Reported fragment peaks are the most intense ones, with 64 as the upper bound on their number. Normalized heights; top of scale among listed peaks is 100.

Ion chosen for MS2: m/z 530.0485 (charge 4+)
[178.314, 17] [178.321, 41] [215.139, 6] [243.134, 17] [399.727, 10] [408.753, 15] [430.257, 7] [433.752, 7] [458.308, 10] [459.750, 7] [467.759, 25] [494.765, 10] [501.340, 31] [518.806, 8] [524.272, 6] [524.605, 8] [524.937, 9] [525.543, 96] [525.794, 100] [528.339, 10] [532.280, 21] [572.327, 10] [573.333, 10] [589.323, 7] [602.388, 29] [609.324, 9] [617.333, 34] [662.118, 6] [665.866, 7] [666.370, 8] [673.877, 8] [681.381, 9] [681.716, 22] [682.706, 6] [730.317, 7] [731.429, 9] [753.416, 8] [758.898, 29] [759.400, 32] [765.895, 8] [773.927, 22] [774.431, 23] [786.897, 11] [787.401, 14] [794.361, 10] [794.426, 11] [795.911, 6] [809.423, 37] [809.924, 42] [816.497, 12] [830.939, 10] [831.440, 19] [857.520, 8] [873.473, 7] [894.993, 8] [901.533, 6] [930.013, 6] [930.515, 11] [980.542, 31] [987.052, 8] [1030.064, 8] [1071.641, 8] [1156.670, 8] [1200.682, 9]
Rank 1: ELLKTEGLGIEFQADGIKR (0.99)
Formula: C94H157N25O30
Theoretical neutral mass: 2116.1528 Da
Explained intensity: 71%
Cleavages seen: 13 of 18
Precursor neutral mass: 2116.165 Da
Residues whose order the peaks leave open: E1-L2, G9-I10, Q13-A14, G16-K18
Annotated peaks: 525.794 [prec-NH3^4]; 525.543 [prec-H2O^4]; 809.924 [z15^2 M+1]; 809.423 [z15^2]; 617.333 [y11^2]; 759.400 [z14^2 M+1]; 501.340 [c4]; 980.542 [c18^2]; 602.388 [c5]; 758.898 [z14^2]; 467.759 [y8^2]; 774.431 [c14^2 M+1]; 773.927 [c14^2]; 532.280 [y9^2]; 831.440 [c15^2]; 243.134 [b2]; 930.515 [z17^2 M+1]; 458.308 [z4+H]; 573.333 [z5+H]; 572.327 [z5]; 731.429 [c6]; 609.324 [z11^2]; 1200.682 [c11]; 518.806 [b10-H2O^2]; 666.370 [b12^2 M+1]; 673.877 [y12^2]; 753.416 [b7-H2O]; 1071.641 [c10]; 665.866 [b12^2]; 873.473 [z16^2]; 433.752 [b8-H2O^2]; 459.750 [z8^2]; 930.013 [z17^2]; 215.139 [a2]; 901.533 [c8]; 524.272 [z9^2]

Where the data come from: Conditions of this sample: organism: Homo sapiens; method: Orbitrap Fusion Lumos, trypsin digest, EThcD. Proteolytic enzyme: trypsin. Method used for fragmentation: EThcD.